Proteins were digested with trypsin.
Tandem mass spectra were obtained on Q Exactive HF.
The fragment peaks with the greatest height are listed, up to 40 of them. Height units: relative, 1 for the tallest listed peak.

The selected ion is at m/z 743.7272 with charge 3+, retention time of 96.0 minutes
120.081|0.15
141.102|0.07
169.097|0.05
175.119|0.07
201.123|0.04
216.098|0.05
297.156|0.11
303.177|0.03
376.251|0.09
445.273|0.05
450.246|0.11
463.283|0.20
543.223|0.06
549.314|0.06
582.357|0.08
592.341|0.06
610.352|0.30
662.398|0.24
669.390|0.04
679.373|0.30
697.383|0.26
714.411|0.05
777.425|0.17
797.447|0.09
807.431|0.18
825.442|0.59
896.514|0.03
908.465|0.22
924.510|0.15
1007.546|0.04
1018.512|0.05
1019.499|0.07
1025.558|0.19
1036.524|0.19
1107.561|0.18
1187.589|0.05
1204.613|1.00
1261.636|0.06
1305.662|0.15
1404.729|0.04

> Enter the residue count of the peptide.
Residues: 17.

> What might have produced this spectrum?
* [TMTpro]-ASFSQVTPAQMDLVFQR (very strong)

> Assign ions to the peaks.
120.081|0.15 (imm(F))
141.102|0.07 (internal-PA-CO)
169.097|0.05 (internal-PA)
175.119|0.07 (y1)
201.123|0.04 (internal-VT)
216.098|0.05 (internal-SQ)
297.156|0.11 (internal-PAQ)
303.177|0.03 (y2)
376.251|0.09 (b1)
445.273|0.05 (b2-H2O)
450.246|0.11 (y3)
463.283|0.20 (b2)
543.223|0.06 (internal-PAQMD)
549.314|0.06 (y4)
582.357|0.08 (a3)
592.341|0.06 (b3-H2O)
610.352|0.30 (b3)
662.398|0.24 (y5)
669.390|0.04 (a4)
679.373|0.30 (b4-H2O)
697.383|0.26 (b4)
714.411|0.05 (none)
777.425|0.17 (y6)
797.447|0.09 (a5)
807.431|0.18 (b5-H2O)
825.442|0.59 (b5)
896.514|0.03 (a6)
908.465|0.22 (y7)
924.510|0.15 (b6)
1007.546|0.04 (b7-H2O)
1018.512|0.05 (y8-H2O)
1019.499|0.07 (y8-NH3)
1025.558|0.19 (b7)
1036.524|0.19 (y8)
1107.561|0.18 (y9)
1187.589|0.05 (y10-NH3)
1204.613|1.00 (y10)
1261.636|0.06 (none)
1305.662|0.15 (y11)
1404.729|0.04 (y12)

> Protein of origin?
Kynurenine/alpha-aminoadipate aminotransferase, mitochondrial (Aadat, Q64602), residues 400 to 416.

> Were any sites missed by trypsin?
Missed cleavages: none.